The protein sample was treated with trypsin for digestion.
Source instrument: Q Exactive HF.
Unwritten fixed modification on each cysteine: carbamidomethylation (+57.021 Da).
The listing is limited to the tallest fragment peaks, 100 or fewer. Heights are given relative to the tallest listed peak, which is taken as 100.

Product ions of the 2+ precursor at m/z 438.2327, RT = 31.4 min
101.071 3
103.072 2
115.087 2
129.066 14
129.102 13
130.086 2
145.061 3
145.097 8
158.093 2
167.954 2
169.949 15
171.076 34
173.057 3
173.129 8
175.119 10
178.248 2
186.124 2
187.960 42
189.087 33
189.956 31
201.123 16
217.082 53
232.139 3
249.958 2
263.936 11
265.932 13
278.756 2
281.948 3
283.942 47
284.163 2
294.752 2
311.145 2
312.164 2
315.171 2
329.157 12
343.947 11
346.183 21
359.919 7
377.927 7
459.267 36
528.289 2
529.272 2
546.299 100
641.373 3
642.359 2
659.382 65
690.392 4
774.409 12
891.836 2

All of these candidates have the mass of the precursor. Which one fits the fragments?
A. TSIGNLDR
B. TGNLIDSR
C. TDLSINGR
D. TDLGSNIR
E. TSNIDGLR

Answer: C, TDLSINGR.

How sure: 99%
Peaks accounted for:
mz,ion
158.093,y1-NH3+
173.129,int(LS-CO)
175.119,y1+
189.087,a2+
201.123,int(LS)
217.082,b2+
232.139,y2+
329.157,y3-NH3+
346.183,y3+
459.267,y4+
528.289,y5-H2O+
529.272,y5-NH3+
546.299,y5+
641.373,y6-H2O+
642.359,y6-NH3+
659.382,y6+
774.409,y7+